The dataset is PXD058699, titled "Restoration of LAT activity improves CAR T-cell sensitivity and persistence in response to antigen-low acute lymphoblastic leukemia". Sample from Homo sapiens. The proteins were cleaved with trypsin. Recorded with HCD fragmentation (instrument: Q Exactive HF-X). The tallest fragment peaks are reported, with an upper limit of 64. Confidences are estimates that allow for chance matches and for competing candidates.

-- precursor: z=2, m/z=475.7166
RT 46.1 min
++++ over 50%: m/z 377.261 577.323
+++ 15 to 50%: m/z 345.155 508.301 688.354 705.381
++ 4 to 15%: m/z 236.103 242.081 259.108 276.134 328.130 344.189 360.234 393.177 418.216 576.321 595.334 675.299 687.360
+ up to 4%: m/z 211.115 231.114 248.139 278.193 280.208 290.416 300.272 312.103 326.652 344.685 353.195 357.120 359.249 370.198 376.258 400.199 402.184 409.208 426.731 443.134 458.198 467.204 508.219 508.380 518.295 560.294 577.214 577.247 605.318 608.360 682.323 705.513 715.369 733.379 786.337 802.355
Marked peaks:
280.21 → y2 +VR(+6.02)
377.26 → y3 +P
508.30 → y4 +M
675.30 → y5 +S(+79.97)
402.18 → y6^2+ +Q
276.13 → b2 +FQ
443.13 → b3 +S(+79.97)
359.25 → y3-H2O
360.23 → y3-NH3
577.32 → y5-H3PO4
705.38 → y6-H3PO4
786.34 → y6-NH3
353.20 → y6-H3PO4^2+
393.18 → y6-H2O^2+
259.11 → b2-NH3
345.16 → b3-H3PO4
248.14 → a2
426.73 → precursor-H3PO4^2+
467.20 → precursor-NH3^2+
Leading candidate: FQS(+79.97)MPVR(+6.02), almost certain
PTMs: phosphorylation on S3 and a heavy SILAC label on R7
Molecular formula: C32[13C]6H62N11O13PS
Monoisotopic mass: 949.4188 Da
Mass error: -0.2 ppm
Matched intensity: 66%